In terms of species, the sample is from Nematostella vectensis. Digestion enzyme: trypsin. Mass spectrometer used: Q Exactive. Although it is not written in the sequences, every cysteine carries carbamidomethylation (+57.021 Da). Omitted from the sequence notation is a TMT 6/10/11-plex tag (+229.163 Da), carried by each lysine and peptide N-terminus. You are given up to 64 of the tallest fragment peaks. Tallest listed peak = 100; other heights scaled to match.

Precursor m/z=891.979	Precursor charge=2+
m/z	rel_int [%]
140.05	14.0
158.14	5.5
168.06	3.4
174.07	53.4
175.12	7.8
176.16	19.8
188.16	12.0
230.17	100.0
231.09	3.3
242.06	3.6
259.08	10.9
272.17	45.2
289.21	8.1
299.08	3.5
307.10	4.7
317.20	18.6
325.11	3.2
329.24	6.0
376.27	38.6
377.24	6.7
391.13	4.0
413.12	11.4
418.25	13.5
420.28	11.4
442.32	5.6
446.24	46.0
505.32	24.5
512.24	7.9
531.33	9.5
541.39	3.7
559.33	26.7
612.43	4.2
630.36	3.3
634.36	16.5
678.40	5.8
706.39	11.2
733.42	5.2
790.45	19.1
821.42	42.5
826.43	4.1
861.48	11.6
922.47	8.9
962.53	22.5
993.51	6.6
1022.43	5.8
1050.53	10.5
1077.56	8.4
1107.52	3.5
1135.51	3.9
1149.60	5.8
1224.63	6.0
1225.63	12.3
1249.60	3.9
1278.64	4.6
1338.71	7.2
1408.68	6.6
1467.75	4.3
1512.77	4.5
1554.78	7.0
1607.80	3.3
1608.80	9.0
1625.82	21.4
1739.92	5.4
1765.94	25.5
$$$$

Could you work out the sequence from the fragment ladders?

At charge 2+, a precursor m/z of 891.979 gives a neutral mass of 1781.943 Da.

The y-ion series, read from the C-terminus, with a start of 19.018 (water plus a proton):
y1 376.27: +357.25 = K(+229.16)
y2 505.32: +129.05 = E
y3 634.36: +129.04 = E
y4 733.42: +99.06 = V
y5 790.45: +57.03 = G
y6 861.48: +71.03 = A
y7 962.53: +101.05 = T
y8 1077.56: +115.03 = D
y9 1224.63: +147.07 = F
The gap from the last y ion to the whole peptide (MH+) is 558.32, which corresponds to a gap that this step does not resolve

b ions in order from the N-terminus, measured from a proton (1.007):
b1 317.20: +316.19 = S with the terminal +229.16
b2 446.24: +129.04 = E
b3 559.33: +113.09 = L/I
b4 706.39: +147.06 = F
b5 821.42: +115.03 = D
b6 922.47: +101.05 = T
b7 993.51: +71.04 = A
b8 1050.53: +57.02 = G
b9 1149.60: +99.07 = V
b10 1278.64: +129.04 = E
Subtract the last b ion from the whole peptide (MH+, less water): 486.30 = a gap consistent with E + K(+229.16)

Answer: the peptide is SELFDTAGVEEK, with calculated mass 1781.945 Da. Note that the steps do not separate L from I.

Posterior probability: 0.99
Fragment ions: whole tag = 230.17, b2 = 446.24, b5 = 821.42, y1 = 376.27, b3 = 559.33, y2 = 505.32, y7 = 962.53, y5 = 790.45, b1 = 317.20, y3 = 634.36, a2 = 418.25, y6 = 861.48, b4 = 706.39, b8 = 1050.53, a3 = 531.33, b6 = 922.47, y8 = 1077.56, a1 = 289.21, b7 = 993.51, y9 = 1224.63, a4 = 678.40, b9 = 1149.60, y4 = 733.42, b10 = 1278.64